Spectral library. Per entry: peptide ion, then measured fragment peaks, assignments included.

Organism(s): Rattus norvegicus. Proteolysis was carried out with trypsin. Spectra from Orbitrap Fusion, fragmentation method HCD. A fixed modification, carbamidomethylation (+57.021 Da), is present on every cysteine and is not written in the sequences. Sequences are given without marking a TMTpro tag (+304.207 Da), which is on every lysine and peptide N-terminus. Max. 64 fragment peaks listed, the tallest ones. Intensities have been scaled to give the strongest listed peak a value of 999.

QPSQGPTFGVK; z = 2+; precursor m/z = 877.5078
173.50 163
179.17 24
230.17 333
233.18 107
248.19 57
295.14 30 int(PSQ-H2O)
305.21 283 intact tag
313.15 38 int(PSQ)
322.24 104
348.26 22
370.17 27 int(PSQG)
388.29 30
391.26 78
405.28 263 a1
418.30 36
419.26 470 y5-H2O 2+
420.24 61
433.27 999 b1
451.32 388 y1
550.39 88 y2
554.33 111
555.33 146
582.32 128
583.32 181
605.89 90
606.39 130
607.41 264 y3
617.36 72 b3
634.38 35
683.37 52
684.37 84
687.35 25
697.33 27
711.36 107
712.37 317
713.35 45
715.34 24
717.42 38 a4
729.37 45
730.38 102
745.42 80 b4
754.48 100 y4
802.44 68 b5
829.54 48
831.44 27
859.43 41
860.42 136
871.43 26
952.58 133 y6
1009.60 192 y7
1050.63 26
1054.64 22
1055.64 30
1056.65 32
1120.63 44 y8-NH3
1137.66 28 y8
1161.60 29
1166.62 40
1204.63 35 b9
1210.76 44
1224.69 37 y9
1321.74 244 y10
1593.87 59
1597.88 56
Confidence: 99%

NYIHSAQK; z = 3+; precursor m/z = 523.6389
120.08 36
136.08 238 immonium Y
156.08 39
166.06 38
173.50 108
173.50 74
175.12 135
179.09 49
207.09 48 int(HS-H2O)
221.64 41
225.10 163 int(HS)
230.17 174
232.18 49
233.18 97
248.19 39
251.15 44 int(IH)
284.68 84
293.19 34
294.69 41
305.21 278 intact tag
322.24 60
323.22 106
342.70 88
347.68 36
388.29 112
391.26 58 a1
392.25 51
403.73 143
416.73 113 b4 2+
419.26 613 b1
420.71 56
424.19 44 int(HSAQ)
428.75 71 y5-H2O 2+
434.26 34
437.76 69 y5 2+
442.27 153
446.76 38
451.25 65 b5-H2O 2+
451.32 544 y1
451.75 78
456.26 48
459.29 64
460.25 64 b5 2+
484.23 72
487.27 37
520.30 64
554.33 325 a2
561.37 40 y2-H2O
562.35 88 y2-NH3
566.35 60
579.38 166 y2
582.32 999 b2
650.42 176 y3
667.41 195 a3
694.36 50
695.40 664 b3
706.37 99
737.45 276 y4
751.38 61
789.44 34
832.46 35 b4
833.47 46
856.49 35 y5-H2O
874.51 59 y5
Confidence: 99%